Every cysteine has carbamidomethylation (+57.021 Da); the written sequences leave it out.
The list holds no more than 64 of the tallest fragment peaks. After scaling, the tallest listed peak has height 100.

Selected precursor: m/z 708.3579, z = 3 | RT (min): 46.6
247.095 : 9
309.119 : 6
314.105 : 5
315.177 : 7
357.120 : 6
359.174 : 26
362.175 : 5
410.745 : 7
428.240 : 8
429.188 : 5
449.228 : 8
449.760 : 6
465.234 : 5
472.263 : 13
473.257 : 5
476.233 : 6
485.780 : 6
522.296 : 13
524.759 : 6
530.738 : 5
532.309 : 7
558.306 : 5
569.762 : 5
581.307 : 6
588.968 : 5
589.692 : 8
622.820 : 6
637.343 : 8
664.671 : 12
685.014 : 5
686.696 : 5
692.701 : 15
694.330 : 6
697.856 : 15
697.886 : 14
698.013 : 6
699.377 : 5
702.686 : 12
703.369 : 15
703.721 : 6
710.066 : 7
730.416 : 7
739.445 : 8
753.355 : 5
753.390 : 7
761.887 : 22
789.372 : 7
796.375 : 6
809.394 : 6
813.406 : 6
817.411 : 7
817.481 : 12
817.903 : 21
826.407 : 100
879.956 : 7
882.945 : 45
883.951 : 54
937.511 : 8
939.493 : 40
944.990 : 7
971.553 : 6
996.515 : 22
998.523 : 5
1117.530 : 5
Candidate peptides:
1. MNLIEQSEDFVSNLLKDK, 0.90
Modifications: none | Precursor error: -4.6 ppm | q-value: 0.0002 | Measured neutral mass: 2122.052 Da
Labelled peaks: 359.174 b3 | 472.263 b4 | 532.309 y9(2+) | 581.307 y10-17(2+) | 588.968 y15(3+) | 697.856 y12(2+) | 702.686 prec-17(3+) | 761.887 y13(2+) | 817.411 y14-18(2+) | 817.481 y7 | 817.903 y14-17(2+) | 826.407 y14(2+) | 882.945 y15(2+) | 939.493 y16(2+) | 996.515 y17(2+)

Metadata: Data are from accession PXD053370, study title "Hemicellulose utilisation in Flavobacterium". The sample originates from Flavobacterium sp. F52. Whole-cell proteomics of Flavobacterium strains grown on xyloglucan versus glucose as sole carbon source to identify the machinery for xyloglucan utilisation. Triplicate cultures were compared by label-free quantification, revealing an induced polysaccharide utilisation locus (XyGUL). Sample details: material: whole cells; medium: minimal A medium with glucose. Protein digestion was performed with trypsin. The mass spectrometer was Orbitrap Fusion.